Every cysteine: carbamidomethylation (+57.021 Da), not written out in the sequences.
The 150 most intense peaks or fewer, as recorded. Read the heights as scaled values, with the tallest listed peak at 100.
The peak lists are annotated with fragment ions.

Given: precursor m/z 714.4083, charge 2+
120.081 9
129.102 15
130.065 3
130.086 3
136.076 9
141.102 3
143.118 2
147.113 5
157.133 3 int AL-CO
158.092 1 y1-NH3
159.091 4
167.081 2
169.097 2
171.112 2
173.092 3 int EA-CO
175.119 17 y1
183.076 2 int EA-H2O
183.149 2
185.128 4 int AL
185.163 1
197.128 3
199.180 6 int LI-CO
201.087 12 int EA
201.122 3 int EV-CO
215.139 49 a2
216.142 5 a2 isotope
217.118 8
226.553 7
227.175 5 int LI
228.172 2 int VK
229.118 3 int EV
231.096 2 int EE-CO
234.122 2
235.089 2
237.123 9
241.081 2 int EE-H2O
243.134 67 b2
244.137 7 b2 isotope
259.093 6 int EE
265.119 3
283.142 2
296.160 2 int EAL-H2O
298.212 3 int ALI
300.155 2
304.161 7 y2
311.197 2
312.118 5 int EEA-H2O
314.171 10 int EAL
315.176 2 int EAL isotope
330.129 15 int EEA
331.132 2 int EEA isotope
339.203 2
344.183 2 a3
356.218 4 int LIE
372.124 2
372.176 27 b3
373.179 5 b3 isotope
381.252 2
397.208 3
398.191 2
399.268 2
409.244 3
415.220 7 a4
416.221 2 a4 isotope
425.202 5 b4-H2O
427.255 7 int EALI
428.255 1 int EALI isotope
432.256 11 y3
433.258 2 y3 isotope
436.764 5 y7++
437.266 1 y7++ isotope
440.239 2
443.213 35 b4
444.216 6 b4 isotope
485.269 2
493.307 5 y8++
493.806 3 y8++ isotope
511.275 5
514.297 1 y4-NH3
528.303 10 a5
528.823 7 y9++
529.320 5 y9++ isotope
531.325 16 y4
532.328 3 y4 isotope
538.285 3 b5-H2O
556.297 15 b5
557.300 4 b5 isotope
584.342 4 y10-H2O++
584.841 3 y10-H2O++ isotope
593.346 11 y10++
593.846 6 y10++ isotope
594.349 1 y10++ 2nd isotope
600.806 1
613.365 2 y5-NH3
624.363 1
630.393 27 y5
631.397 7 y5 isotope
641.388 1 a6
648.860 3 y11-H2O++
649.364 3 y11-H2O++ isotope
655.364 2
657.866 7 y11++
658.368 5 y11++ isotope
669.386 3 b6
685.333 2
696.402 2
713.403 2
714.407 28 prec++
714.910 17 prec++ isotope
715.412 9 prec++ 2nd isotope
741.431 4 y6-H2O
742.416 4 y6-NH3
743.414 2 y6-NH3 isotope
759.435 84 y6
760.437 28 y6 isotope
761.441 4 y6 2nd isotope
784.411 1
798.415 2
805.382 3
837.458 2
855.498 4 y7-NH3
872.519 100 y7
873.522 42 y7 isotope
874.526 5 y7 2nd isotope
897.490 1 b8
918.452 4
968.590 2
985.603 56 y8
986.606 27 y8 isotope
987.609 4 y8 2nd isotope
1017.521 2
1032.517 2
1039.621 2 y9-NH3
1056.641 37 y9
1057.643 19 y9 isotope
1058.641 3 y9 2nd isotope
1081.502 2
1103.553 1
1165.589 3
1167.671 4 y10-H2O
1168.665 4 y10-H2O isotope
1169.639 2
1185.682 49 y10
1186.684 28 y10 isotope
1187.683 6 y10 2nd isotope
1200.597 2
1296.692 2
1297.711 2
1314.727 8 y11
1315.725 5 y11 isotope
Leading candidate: LEEALIEVVKER, high, 99%
Monoisotopic mass: 1426.8031 Da
Mass error: -0.8 ppm
Precursor neutral mass: 1426.802 Da
Order taken from the database: none

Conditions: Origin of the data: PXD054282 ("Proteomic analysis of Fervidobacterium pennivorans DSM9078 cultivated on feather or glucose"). The sample derives from Fervidobacterium pennivorans DSM 9078. Sample conditions: strain: DSM 9078; genome: CP003260. Protein digestion was performed with trypsin. The mass spectrometer was Orbitrap Exploris 480.